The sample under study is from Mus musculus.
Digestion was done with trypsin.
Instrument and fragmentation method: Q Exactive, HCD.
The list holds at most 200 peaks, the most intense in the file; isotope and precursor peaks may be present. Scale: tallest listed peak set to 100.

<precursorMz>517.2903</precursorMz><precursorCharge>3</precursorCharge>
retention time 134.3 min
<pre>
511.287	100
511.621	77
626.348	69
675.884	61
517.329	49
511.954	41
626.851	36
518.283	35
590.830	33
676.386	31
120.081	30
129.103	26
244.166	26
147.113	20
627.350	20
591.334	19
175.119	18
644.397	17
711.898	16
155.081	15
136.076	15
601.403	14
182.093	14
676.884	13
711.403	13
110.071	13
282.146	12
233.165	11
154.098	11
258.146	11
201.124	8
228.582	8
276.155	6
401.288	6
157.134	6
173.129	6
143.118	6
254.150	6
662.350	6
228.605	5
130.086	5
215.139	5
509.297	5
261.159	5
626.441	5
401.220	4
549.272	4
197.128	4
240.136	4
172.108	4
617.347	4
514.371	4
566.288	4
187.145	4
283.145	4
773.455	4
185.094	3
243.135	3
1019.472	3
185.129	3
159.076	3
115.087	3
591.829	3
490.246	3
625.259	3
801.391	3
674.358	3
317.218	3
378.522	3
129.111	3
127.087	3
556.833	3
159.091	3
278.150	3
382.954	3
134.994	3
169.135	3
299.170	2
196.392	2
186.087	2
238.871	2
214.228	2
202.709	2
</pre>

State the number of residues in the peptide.
13 residues long.

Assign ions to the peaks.
175.119 [y(1)] | 401.288 [y(3)] | 514.371 [y(4)] | 601.403 [y(5)] | 509.297 [y(8)²⁺] | 590.830 [y(9)²⁺] | 626.348 [y(10)²⁺] | 675.884 [y(11)²⁺] | 711.403 [y(12)²⁺] | 299.170 [b(3)] | 617.347 [y(10)-H2O²⁺] | 182.093 [b(2)-H2O] | 282.146 [b(3)-NH3] | 801.391 [b(7)-NH3] | 1019.472 [b(9)-NH3] | 566.288 [b(10)-H2O²⁺] | 172.108 [a(2)] | 511.287 [p-H2O³⁺] | 173.129 [int. SL-CO] | 201.124 [int. SL] | 136.076 [imm. Y] | 511.621 [p-H2O³⁺ M+1] | 511.954 [p-H2O³⁺ M+2] | 591.334 [y(9)²⁺ M+1] | 626.851 [y(10)²⁺ M+1] | 627.350 [y(10)²⁺ M+2] | 676.386 [y(11)²⁺ M+1] | 676.884 [y(11)²⁺ M+2] | 711.898 [y(12)²⁺ M+1]

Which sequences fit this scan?
QAVAYRQ(deam)MSLLLR 0.98